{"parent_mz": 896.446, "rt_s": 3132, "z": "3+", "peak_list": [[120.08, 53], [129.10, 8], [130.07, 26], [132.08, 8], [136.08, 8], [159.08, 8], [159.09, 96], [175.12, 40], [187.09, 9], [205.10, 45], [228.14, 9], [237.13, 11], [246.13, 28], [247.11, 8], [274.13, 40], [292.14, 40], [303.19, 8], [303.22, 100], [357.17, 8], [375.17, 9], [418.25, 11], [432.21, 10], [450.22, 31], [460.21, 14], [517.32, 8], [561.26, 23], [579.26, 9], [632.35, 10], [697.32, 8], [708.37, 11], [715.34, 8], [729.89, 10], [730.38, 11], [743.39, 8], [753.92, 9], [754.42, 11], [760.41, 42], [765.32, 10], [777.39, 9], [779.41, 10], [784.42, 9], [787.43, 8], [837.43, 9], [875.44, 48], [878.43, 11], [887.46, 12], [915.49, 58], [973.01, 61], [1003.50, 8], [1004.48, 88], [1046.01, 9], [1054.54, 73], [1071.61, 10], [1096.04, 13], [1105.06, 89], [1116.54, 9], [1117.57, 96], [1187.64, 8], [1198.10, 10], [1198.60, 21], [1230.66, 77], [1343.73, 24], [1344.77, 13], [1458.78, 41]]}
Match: FGSWTYDGTMVDLILINENVDRK via the M+1 peak
Chance of being right: 0.45
Other possibilities: FGSWTYDGTMVDLILIN[Deamidated]ENVDRK (0.35); FGSWTYDGTMVDLILINEN[Deamidated]VDRK (0.10)
Protein match: Neuronal acetylcholine receptor subunit beta-3 (CHRNB3, Q05901) | Residues: 171-193 | Organism: Homo sapiens
Ion assignments under the best match: 418.25 (y3) | 915.49 (y16^2) | 973.01 (y17^2) | 1054.54 (y18^2) | 1105.06 (y19^2) | 1198.10 (y20^2) | 579.26 (b5) | 1046.01 (y18-NH3^2) | 1096.04 (y19-H2O^2) | 187.09 (b2-H2O) | 120.08 (imm. F) | 136.08 (imm. Y) | 1198.60 (y20^2 isotope)

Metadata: The sample comes from Homo sapiens. Proteins were proteolysed with trypsin. The technique used to fragment the peptides was HCD.